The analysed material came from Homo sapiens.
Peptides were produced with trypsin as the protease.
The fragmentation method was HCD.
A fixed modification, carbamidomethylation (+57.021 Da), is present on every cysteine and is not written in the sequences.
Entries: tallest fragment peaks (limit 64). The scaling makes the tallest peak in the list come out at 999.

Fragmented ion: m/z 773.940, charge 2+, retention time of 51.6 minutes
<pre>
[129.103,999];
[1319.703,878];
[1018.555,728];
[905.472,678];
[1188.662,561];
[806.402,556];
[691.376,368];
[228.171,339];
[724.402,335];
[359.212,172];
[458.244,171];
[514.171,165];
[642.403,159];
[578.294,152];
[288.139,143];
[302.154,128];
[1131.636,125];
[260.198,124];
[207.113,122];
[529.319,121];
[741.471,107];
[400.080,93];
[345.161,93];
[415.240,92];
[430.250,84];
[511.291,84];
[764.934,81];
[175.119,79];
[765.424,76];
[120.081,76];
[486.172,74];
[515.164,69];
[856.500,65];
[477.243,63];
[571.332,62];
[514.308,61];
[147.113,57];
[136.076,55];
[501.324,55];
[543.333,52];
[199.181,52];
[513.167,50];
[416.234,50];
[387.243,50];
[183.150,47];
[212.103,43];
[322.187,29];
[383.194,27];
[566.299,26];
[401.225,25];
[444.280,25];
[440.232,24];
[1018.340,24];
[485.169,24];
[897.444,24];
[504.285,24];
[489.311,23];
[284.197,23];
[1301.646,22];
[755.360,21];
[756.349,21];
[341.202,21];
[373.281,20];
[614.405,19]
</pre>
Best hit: VKMGLLVDLTNTSR (0.99)
Modifications: none | Intensity explained: 66% | Backbone bonds with an ion: 11 of 13 | Protein match: mRNA-capping enzyme (RNGTT, O60942) | Position in protein: 59-72 | Species: Homo sapiens | Neutral mass: 1545.865 Da
Labelled peaks: 175.119 -> y(1)+, 228.171 -> b(2)+, 284.197 -> GLL internal, 302.154 -> MGL internal, 341.202 -> b(3)-H2O+, 359.212 -> b(3)+, 415.240 -> MGLL internal, 416.234 -> b(4)+, 430.250 -> KMGL internal, 477.243 -> y(4)+, 501.324 -> a(5)+, 529.319 -> b(5)+, 578.294 -> y(5)+, 614.405 -> a(6)+, 642.403 -> b(6)+, 691.376 -> y(6)+, 724.402 -> y(13)++, 741.471 -> b(7)+, 764.934 -> parent-H2O++, 765.424 -> parent-NH3++, 806.402 -> y(7)+, 856.500 -> b(8)+, 905.472 -> y(8)+, 1018.555 -> y(9)+, 1131.636 -> y(10)+, 1188.662 -> y(11)+, 1319.703 -> y(12)+